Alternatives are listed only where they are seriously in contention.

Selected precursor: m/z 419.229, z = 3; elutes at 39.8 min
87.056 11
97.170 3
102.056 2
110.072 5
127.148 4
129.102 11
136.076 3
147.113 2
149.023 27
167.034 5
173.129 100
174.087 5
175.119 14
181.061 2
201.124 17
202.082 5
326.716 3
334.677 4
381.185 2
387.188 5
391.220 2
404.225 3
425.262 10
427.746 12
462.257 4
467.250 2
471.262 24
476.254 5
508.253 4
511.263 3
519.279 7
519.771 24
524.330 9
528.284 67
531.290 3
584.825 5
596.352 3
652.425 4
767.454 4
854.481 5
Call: SLNSSDKVHIR (confident, 99%)
Mods: none
Formula: C52H90N18O18
Share of listed intensity explained: 78%
Bond coverage: 9 of 10
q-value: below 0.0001
Taxon: Drosophila melanogaster
Measured neutral mass: 1254.665 Da
Residues the ladder does not order: H9-I10
Peak labels: Imm-N at 87.056, Imm-H at 110.072, a2 at 173.129, int. NS-CO at 174.087, y1 at 175.119, b2 at 201.124, int. NS at 202.082, y5++ at 326.716, y3 at 425.262, y7++ at 427.746, y8-H2O++ at 462.257, y8++ at 471.262, y9-H2O++ at 519.279, y9-NH3++ at 519.771, y4 at 524.330, y9++ at 528.284, y10++ at 584.825, y5 at 652.425, y6 at 767.454, y7 at 854.481

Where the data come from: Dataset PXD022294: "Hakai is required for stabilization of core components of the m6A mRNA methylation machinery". Biological source: Drosophila melanogaster. The study asks how the E3 ubiquitin ligase Hakai contributes to the m6A mRNA methyltransferase complex in Drosophila S2R+ cells. Proteome analyses compared Hakai-depleted cells with lacZ dsRNA control cells using SILAC forward and reverse label swaps, and label-free proteomes were acquired for control knockdowns. Sample conditions: strain: S2R+; material: cells; genotype: control knockdown (lacZ dsRNA). The proteins had been digested by trypsin. MS/MS on Q Exactive Plus, fragmentation by HCD.